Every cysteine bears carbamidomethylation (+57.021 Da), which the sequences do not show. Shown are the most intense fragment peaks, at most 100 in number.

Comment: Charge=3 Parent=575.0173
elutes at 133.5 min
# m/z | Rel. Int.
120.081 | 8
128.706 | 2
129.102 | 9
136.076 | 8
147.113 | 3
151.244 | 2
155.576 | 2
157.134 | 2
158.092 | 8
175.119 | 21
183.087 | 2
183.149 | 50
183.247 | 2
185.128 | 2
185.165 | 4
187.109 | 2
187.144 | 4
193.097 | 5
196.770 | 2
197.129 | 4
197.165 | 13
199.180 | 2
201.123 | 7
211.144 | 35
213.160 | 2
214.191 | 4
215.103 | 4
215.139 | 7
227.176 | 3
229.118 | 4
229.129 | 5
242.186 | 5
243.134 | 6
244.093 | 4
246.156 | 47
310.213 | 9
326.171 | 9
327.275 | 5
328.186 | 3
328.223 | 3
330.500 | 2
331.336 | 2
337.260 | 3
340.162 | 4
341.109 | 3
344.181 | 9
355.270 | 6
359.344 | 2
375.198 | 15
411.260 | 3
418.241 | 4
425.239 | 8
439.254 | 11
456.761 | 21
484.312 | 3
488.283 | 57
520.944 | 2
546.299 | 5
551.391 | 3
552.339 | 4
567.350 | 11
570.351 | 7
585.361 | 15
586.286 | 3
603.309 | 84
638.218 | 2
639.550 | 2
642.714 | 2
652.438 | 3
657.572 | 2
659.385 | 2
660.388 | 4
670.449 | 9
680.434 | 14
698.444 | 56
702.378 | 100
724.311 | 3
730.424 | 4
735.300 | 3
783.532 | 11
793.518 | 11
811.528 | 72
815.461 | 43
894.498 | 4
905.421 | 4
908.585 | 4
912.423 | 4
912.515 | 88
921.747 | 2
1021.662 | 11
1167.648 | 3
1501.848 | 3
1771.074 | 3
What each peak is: 175.119 is y1; 246.156 is y2; 375.198 is y3; 488.283 is y4; 603.309 is y5; 702.378 is y6; 815.461 is y7; 912.515 is y8; 456.761 is y8++; 242.186 is b2; 355.270 is b3; 484.312 is b4; 585.361 is b5; 698.444 is b6; 811.528 is b7; 908.585 is b8; 1021.662 is b9; 158.092 is y1-NH3; 229.129 is y2-NH3; 586.286 is y5-NH3; 894.498 is y8-H2O; 337.260 is b3-H2O; 567.350 is b5-H2O; 680.434 is b6-H2O; 793.518 is b7-H2O; 214.191 is a2; 327.275 is a3; 670.449 is a6; 783.532 is a7; 183.149 is int(LP-CO); 185.165 is int(LV-CO); 187.109 is int(VD-CO); 187.144 is int(TL-CO); 197.129 is int(TL-H2O); 199.180 is int(LL-CO); 201.123 is int(DL-CO); 211.144 is int(LP); 213.160 is int(LV); 215.103 is int(VD); 215.139 is int(TL); 227.176 is int(LL); 229.118 is int(DL); 243.134 is int(LE); 310.213 is int(PLV); 326.171 is int(LET-H2O); 328.186 is int(LVD); 328.223 is int(TLL); 344.181 is int(LET); 425.239 is int(PLVD)
Best match: KLLETLLPLVDLEAR (confident)
Modified residues: none
Calculated monoisotopic mass: 1722.0291 Da
Mass error: +0.6 ppm
Matched intensity: 85%
Order not shown by the fragments: K1-L2

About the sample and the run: Biological source: Dicentrarchus labrax. Experimental condition: material: liver; time: 85 days of feeding. For digestion, trypsin was used. Instrument used: Q Exactive.